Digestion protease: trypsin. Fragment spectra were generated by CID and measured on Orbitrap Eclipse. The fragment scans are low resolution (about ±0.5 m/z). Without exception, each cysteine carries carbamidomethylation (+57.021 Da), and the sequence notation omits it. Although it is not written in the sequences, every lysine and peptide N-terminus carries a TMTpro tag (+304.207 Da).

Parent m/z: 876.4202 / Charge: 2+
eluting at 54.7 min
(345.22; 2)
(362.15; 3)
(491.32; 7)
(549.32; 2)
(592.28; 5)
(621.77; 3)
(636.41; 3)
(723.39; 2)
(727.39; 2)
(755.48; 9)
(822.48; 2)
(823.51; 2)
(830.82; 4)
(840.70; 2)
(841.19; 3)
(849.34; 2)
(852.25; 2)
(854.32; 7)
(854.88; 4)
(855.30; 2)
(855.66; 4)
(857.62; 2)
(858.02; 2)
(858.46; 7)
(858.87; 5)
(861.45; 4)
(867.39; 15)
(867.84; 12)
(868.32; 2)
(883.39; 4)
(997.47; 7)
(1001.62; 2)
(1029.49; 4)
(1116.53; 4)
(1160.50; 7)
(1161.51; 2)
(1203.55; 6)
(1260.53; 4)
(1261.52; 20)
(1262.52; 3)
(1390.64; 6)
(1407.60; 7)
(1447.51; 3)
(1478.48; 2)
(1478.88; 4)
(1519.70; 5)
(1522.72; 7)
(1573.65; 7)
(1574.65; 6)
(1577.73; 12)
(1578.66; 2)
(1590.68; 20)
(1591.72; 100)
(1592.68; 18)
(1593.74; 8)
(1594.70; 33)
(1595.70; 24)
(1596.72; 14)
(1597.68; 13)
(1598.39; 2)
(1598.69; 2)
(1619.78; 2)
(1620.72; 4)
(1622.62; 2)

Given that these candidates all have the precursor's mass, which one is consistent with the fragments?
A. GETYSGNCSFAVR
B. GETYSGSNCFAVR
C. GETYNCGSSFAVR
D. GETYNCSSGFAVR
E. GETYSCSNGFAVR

Answer: D
Matched b and y ions stand at 13 for A, 13 for B, 16 for C, 20 for D and 15 for E.

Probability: 0.99
Fragment matches:
mz,ion
345.22,y3
491.32,b2
549.32,y5
592.28,b3
636.41,y6
723.39,y7
755.48,b4
867.39,precursor-H2O++
883.39,y8
997.47,y9
1029.49,b6
1116.53,b7
1160.50,y10
1161.51,y10 isotope
1203.55,b8
1260.53,b9
1261.52,y11
1262.52,y11 isotope
1407.60,b10
1577.73,b12
1578.66,b12 isotope